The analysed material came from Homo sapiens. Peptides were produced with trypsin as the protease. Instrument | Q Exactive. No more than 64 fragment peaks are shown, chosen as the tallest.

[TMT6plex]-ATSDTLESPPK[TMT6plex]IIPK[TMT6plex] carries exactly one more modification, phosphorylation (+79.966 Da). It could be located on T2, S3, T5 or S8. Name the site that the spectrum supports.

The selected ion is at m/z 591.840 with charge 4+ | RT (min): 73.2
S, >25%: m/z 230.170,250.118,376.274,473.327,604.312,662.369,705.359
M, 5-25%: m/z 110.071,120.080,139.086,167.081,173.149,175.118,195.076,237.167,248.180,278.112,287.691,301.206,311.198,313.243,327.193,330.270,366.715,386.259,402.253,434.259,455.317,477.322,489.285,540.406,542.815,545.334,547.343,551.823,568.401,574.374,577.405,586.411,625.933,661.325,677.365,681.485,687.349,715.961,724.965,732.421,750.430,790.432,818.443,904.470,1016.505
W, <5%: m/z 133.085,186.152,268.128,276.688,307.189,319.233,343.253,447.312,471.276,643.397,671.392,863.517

The site turns out to be S8: [TMT6plex]-ATSDTLES[Phospho]PPK[TMT6plex]IIPK[TMT6plex]. The site that agrees with b5 at 705.359 and b6 at 818.443 is S8 and not T5. b4 at 604.312, b5 at 705.359 and b6 at 818.443 can be explained by S8 but not by S3. What is seen for b4 at 604.312, b5 at 705.359 and b6 at 818.443 fits S8 and does not fit T2.

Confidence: 99%
Annotation: 230.170: whole tag | 237.167: y2^2+ | 301.206: b1 | 376.274: y1 | 402.253: b2 | 455.317: y2-H2O | 471.276: b3-H2O | 473.327: y2 | 489.285: b3 | 568.401: y3-H2O | 577.405: y6^2+ | 586.411: y3 | 604.312: b4 | 625.933: y7^2+ | 677.365: a5 | 681.485: y4-H2O | 687.349: b5-H2O | 705.359: b5 | 724.965: y9-H3PO4^2+ | 818.443: b6 | 1016.505: b8-H3PO4